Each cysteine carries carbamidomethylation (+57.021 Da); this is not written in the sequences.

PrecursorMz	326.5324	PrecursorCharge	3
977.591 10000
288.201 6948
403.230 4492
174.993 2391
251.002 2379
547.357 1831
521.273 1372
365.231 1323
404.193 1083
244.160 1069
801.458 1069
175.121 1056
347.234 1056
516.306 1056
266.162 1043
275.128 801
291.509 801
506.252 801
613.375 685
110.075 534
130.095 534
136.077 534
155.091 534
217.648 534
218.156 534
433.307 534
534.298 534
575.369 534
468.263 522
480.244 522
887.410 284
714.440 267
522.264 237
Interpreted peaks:
110.08: a1
175.12: y1
266.16: b2
288.20: y2
365.23: b3
403.23: y3
516.31: y4
575.37: b5
613.38: y5
977.59: precursor
Candidate sequences:
1) HKVPLDLR (99%)
Formula: C44H76N14O11
Monoisotopic mass: 976.5818 Da
Precursor mass error: -6.6 ppm
Backbone bonds with an ion: 6 of 7
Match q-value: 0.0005

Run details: Peptides were generated by digestion with trypsin.